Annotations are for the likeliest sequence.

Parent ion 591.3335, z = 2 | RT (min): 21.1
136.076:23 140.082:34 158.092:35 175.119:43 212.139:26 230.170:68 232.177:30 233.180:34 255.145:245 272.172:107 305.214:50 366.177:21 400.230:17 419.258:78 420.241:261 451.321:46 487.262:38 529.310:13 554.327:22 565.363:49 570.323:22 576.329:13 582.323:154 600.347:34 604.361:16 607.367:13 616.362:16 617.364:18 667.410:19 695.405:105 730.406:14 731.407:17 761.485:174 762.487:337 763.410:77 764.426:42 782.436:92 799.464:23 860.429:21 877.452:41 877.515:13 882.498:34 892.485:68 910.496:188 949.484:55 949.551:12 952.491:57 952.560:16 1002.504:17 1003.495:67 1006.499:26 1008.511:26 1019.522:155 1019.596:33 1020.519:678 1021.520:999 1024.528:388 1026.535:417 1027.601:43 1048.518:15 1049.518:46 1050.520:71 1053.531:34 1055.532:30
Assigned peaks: y1 +R at 175.119; y2 +P at 272.172; y3 +Q at 400.230; y4 +S at 487.262; y5 +L at 600.347; y6 +Y at 763.410; b1 +[TMTpro]-N at 419.258; b2 +Y at 582.323; b3 +L at 695.405; b4 +S at 782.436; b5 +Q at 910.496; y1-NH3 at 158.092; y2-NH3 at 255.145; b4-H2O at 764.426; b5-H2O at 892.485; a2 at 554.327; a3 at 667.410; a5 at 882.498; Imm-Y at 136.076; whole tag at 305.214
Interpretation: [TMTpro]-NYLSQPR
Confidence: 99%
PTMs: a TMTpro tag on the N-terminus
Molecular formula: C46[13C]7H85N13[15N]2O15
Share of listed intensity explained: 25%
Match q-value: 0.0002
Species: Mus musculus
Neutral mass: 1180.652 Da

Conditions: Sample species: Mus musculus. Sample details: extract: streptavidin-enriched biotinylated proteins; fraction: fraction 5. Peptides were produced with trypsin as the protease. Fragment ions were generated by HCD.